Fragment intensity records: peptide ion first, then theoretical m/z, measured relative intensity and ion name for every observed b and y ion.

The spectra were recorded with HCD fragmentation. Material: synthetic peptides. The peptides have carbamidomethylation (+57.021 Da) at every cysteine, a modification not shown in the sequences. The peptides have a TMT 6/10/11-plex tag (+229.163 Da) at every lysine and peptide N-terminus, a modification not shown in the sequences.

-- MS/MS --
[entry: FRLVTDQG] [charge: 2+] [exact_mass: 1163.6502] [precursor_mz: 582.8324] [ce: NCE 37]
|Peak m/z|INTENSITY|Annotation|
|---:|---:|---:|
|481.287|100|b6(2+)|
|545.316|9|b7(2+)|
|961.567|5|b6|
|204.098|3|y2|
|423.774|3|b5(2+)|
|846.540|3|b5|
|373.250|2|b4(2+)|
|377.239|2|b1|
|533.340|2|b2|
|646.424|2|b3|
|745.492|1|b4|
|788.426|1|y7|

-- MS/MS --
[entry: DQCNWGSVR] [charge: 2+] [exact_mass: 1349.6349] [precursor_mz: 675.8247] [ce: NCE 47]
|Peak m/z|INTENSITY|Annotation|
|---:|---:|---:|
|175.119|100|y1|
|345.197|57|b1|
|747.329|47|b4|
|473.256|29|b2|
|633.286|24|b3|
|1006.452|22|y8|
|604.320|15|y5|
|418.241|14|y4|
|274.187|11|y2|
|990.430|10|b6|
|718.363|7|y6|
|361.219|6|y3|
|933.409|5|b5|
|878.394|4|y7|

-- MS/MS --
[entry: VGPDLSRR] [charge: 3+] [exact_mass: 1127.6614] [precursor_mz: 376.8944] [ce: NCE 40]
|Peak m/z|INTENSITY|Annotation|
|---:|---:|---:|
|386.260|100|b2|
|175.119|85|y1|
|266.172|60|y4(2+)|
|329.239|42|b1|
|598.340|40|b4|
|400.722|17|y7(2+)|
|418.252|9|y3|
|209.630|7|y3(2+)|
|372.212|7|y6(2+)|
|531.336|4|y4|
|166.114|3|y2(2+)|
|646.363|3|y5|
|800.437|3|y7|
|323.685|2|y5(2+)|
|331.220|2|y2|
|483.313|2|b3|
|743.416|2|y6|

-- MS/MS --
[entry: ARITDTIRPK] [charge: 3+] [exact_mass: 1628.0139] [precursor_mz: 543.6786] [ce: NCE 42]
|Peak m/z|INTENSITY|Annotation|
|---:|---:|---:|
|473.328|100|y2|
|422.284|69|y5(2+)|
|376.276|41|y1|
|786.467|41|b5|
|393.737|21|b5(2+)|
|237.168|11|y2(2+)|
|457.308|9|b2|
|301.207|8|b1|
|578.854|7|b8(2+)|
|371.760|5|y4(2+)|
|500.803|5|b7(2+)|
|586.864|5|y8(2+)|
|444.261|4|b6(2+)|
|671.440|4|b4|
|887.515|4|b6|
|1000.599|4|b7|
|229.158|3|b2(2+)|
|479.798|3|y6(2+)|
|285.700|2|b3(2+)|

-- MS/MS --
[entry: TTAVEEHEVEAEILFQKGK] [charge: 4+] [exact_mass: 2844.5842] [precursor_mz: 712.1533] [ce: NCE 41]
|Peak m/z|INTENSITY|Annotation|
|---:|---:|---:|
|499.261|100|b7(2+)|
|860.456|96|b6|
|563.783|84|b8(2+)|
|731.414|69|b5|
|503.303|62|b3|
|602.371|56|b4|
|433.297|39|y2|
|533.345|30|y5(2+)|
|589.887|27|y6(2+)|
|746.469|20|y9(2+)|
|646.429|19|y7(2+)|
|613.317|17|b9(2+)|
|677.838|17|b10(2+)|
|810.990|17|y10(2+)|
|432.266|15|b2|
|459.810|15|y4(2+)|
|376.276|14|y1|
|1065.682|13|y5|
|331.218|12|b1|
|710.950|12|y8(2+)|
|790.555|12|y3|
|395.781|9|y3(2+)|
|713.357|8|b11(2+)|
|918.614|8|y4|
|777.878|7|b12(2+)|
|925.045|7|y12(2+)|
|1178.766|7|y6|
|997.515|2|b7|
|1291.850|2|y7|
|993.575|1|y13(2+)|
|1126.558|1|b8|

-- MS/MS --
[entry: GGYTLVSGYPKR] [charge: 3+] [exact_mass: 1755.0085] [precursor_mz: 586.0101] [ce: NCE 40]
|Peak m/z|INTENSITY|Annotation|
|---:|---:|---:|
|175.119|100|y1|
|608.324|76|b4|
|721.408|52|b5|
|507.276|31|b3|
|936.546|27|y6|
|344.213|16|b2|
|287.192|14|b1|
|629.430|11|y3|
|820.477|10|b6|
|1035.615|10|y7|
|315.218|9|y3(2+)|
|964.530|9|b8|
|425.261|7|y5(2+)|
|518.311|7|y7(2+)|
|735.419|7|y11(2+)|
|849.514|7|y5|
|907.509|7|b7|
|468.777|6|y6(2+)|
|625.377|6|y9(2+)|
|396.750|5|y4(2+)|
|574.853|5|y8(2+)|
|1148.699|5|y8|
|706.909|4|y10(2+)|
|1127.593|4|b9|
|1249.747|3|y9|
|266.692|1|y2(2+)|

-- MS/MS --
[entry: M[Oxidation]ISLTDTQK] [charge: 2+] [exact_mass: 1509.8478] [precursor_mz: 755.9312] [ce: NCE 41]
|Peak m/z|INTENSITY|Annotation|
|---:|---:|---:|
|605.382|100|y3|
|376.276|64|y1|
|821.457|35|y5|
|1021.573|34|y7|
|377.206|33|b1|
|504.334|33|y2|
|720.409|30|y4|
|934.541|20|y6|
|1134.657|18|y8|
|577.322|9|b3|
|490.290|6|b2|
|906.480|4|b6|
|690.406|2|b4|

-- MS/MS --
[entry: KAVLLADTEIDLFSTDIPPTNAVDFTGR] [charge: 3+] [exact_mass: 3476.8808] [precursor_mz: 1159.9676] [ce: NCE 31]
|Peak m/z|INTENSITY|Annotation|
|---:|---:|---:|
|1174.585|100|y11|
|814.487|83|b11(2+)|
|1096.117|58|b16(2+)|
|587.796|49|y11(2+)|
|871.029|45|b12(2+)|
|700.432|27|b9(2+)|
|944.563|17|b13(2+)|
|756.974|13|b10(2+)|
|1152.659|10|b17(2+)|
|1287.669|10|y12|
|585.387|9|b7(2+)|
|1402.696|9|y13|
|988.079|8|b14(2+)|
|1590.776|8|y15|
|480.257|7|y4|
|1077.532|7|y10|
|635.910|5|b8(2+)|
|1503.744|5|y14|
|983.702|4|b5|
|1038.603|4|b15(2+)|
|1169.766|4|b7|
|1512.940|4|b10|
|175.119|3|y1|
|539.270|3|y10(2+)|
|595.283|3|y5|
|765.389|3|y7|
|980.480|3|y9|
|1054.739|3|b6|
|1627.967|3|b11|
|1737.844|3|y16|
|232.140|2|y2|
|333.188|2|y3|
|435.812|2|b4(2+)|
|492.355|2|b5(2+)|
|527.873|2|b6(2+)|
|587.428|2|b1|

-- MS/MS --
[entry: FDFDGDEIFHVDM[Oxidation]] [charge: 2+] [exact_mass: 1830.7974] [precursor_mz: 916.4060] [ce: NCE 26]
|Peak m/z|INTENSITY|Annotation|
|---:|---:|---:|
|726.835|100|b10(2+)|
|776.370|82|b11(2+)|
|833.883|72|b12(2+)|
|517.208|30|y4|
|1315.604|22|b9|
|754.361|21|b4|
|1168.536|21|b8|
|664.276|16|y5|
|492.266|14|b2|
|1055.452|12|b7|
|926.409|11|b6|
|380.149|8|y3|
|906.403|7|y7|
|1078.451|7|y9|
|166.053|4|y1|
|281.080|4|y2|
|377.239|4|b1|
|777.360|4|y6|
|639.334|3|b3|

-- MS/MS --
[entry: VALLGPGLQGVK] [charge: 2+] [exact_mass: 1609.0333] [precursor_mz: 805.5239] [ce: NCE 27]
|Peak m/z|INTENSITY|Annotation|
|---:|---:|---:|
|626.444|100|b4|
|984.604|89|y8|
|683.465|59|b5|
|927.582|53|y7|
|513.360|52|b3|
|400.276|36|b2|
|376.276|31|y1|
|329.239|29|b1|
|1097.688|25|y9|
|1281.809|22|y11|
|660.424|21|y4|
|532.366|19|y3|
|1210.772|11|y10|
|1234.772|11|b11|
|1078.682|10|b9|
|950.624|9|b8|
|549.348|5|y9(2+)|
|464.295|4|y7(2+)|
|475.344|4|y2|
|641.408|4|y11(2+)|
|830.530|4|y6|

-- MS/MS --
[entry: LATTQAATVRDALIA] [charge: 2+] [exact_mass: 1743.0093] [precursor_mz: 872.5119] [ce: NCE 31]
|Peak m/z|INTENSITY|Annotation|
|---:|---:|---:|
|827.988|100|b14(2+)|
|771.446|77|b13(2+)|
|343.254|69|b1|
|414.291|54|b2|
|679.385|54|b11(2+)|
|1401.770|33|y14|
|515.339|30|b3|
|1330.733|23|y13|
|714.904|22|b12(2+)|
|757.457|21|y7|
|744.445|19|b5|
|815.482|18|b6|
|886.520|18|b7|
|1000.579|18|y10|
|1229.685|17|y12|
|858.504|15|y8|
|616.387|14|b4|
|929.541|14|y9|
|1128.637|13|y11|
|621.872|12|b10(2+)|
|987.567|9|b8|
|658.388|8|y6|
|203.139|7|y2|

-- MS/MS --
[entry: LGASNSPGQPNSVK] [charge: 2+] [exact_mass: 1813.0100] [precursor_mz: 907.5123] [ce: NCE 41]
|Peak m/z|INTENSITY|Annotation|
|---:|---:|---:|
|376.276|100|y1|
|773.472|86|y5|
|672.388|61|b5|
|400.276|47|b2|
|759.420|46|b6|
|343.254|44|b1|
|471.313|43|b3|
|558.345|34|b4|
|562.376|27|y3|
|475.344|23|y2|
|1041.553|23|b9|
|1055.605|19|y8|
|913.494|17|b8|
|676.419|9|y4|
|958.552|6|y7|
|1142.637|5|y9|
|736.389|3|y13(2+)|
|901.530|3|y6|
|1252.648|3|b11|
|1471.770|1|y13|